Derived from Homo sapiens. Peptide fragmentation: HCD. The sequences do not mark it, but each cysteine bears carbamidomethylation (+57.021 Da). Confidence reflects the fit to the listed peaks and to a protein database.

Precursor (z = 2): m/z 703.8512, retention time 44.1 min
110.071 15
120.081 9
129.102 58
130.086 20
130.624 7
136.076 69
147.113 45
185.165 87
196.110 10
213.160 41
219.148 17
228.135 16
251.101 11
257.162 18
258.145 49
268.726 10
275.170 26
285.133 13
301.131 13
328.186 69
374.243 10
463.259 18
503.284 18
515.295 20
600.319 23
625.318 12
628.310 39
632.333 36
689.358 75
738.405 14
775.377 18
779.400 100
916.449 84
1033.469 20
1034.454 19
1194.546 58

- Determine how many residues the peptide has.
  A total of 11 residues.

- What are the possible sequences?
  {"VLDYHFEEVQK": "high"}

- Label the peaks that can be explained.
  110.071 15 imm. H
120.081 9 imm. F
129.102 58 y1-H2O
130.086 20 y1-NH3
130.624 7 ?
136.076 69 imm. Y
147.113 45 y1
185.165 87 a2
196.110 10 ?
213.160 41 b2
219.148 17 ?
228.135 16 internal-VQ
251.101 11 ?
257.162 18 y2-H2O
258.145 49 y2-NH3
268.726 10 ?
275.170 26 y2
285.133 13 internal-HF
301.131 13 internal-YH
328.186 69 b3
374.243 10 y3
463.259 18 ?
503.284 18 y4
515.295 20 ?
600.319 23 a5
625.318 12 ?
628.310 39 b5
632.333 36 y5
689.358 75 ?
738.405 14 ?
775.377 18 b6
779.400 100 y6
916.449 84 y7
1033.469 20 b8
1034.454 19 ?
1194.546 58 y9